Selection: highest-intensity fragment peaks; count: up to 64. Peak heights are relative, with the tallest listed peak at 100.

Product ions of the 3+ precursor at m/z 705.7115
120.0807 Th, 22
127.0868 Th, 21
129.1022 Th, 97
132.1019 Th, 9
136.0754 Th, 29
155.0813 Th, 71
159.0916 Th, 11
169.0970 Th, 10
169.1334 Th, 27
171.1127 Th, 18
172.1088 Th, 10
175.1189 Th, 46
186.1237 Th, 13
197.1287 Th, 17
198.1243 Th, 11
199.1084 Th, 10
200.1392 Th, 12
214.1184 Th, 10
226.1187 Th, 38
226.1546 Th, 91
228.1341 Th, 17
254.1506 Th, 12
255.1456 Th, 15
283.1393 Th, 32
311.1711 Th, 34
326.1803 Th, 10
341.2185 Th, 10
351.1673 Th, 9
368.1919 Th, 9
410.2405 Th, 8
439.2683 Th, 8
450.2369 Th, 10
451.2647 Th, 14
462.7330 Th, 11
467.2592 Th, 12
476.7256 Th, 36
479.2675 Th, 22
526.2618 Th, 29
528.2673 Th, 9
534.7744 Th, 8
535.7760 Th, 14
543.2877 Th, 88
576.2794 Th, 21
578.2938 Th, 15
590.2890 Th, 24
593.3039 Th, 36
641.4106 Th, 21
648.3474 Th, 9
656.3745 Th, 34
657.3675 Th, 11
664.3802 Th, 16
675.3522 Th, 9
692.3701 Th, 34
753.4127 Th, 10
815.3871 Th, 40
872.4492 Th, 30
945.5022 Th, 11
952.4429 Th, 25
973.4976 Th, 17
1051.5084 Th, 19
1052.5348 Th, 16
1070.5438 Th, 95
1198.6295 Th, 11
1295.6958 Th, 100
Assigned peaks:
- 175.1189: y1 +R
- 543.2877: y5
- 656.3745: y6 +L
- 872.4492: y8 +SE
- 973.4976: y9 +T
- 1070.5438: y10 +P
- 535.7760: y10^2+
- 1198.6295: y11 +K
- 1295.6958: y12 +P
- 648.3474: y12^2+
- 945.5022: y19^2+
- 226.1187: b3 +GAP
- 283.1393: b4 +G
- 526.2618: y5-NH3
- 1052.5348: y10-H2O
- 198.1243: a3
- 255.1456: a4
- 254.1506: internal-GPV
- 311.1711: internal-PVN
- 368.1919: internal-GPVN
- 410.2405: internal-PVNV
- 439.2683: internal-NVPK
- 528.2673: internal-PTSEL
Best match: GAPGAGPVNVPKPTSELPVGDR
Chance of being right: 0.90
Chemical formula: C92H151N27O30 | Precursor mass error: +0.3 ppm | Share of listed intensity explained: 42% | Bond coverage: 10 of 21 | Neutral mass: 2114.113 Da | Termini: one end was not made by the enzyme | Residues the ladder does not order: G1-P3, A5-V10, S15-E16, P18-D21

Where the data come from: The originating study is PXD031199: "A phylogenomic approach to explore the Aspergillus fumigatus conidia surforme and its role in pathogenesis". Experimental condition: material: conidial surface peptides (trypsin shaving); medium: potato dextrose agar. Enzymatic digestion was performed using trypsin. These spectra were measured on Q Exactive HF.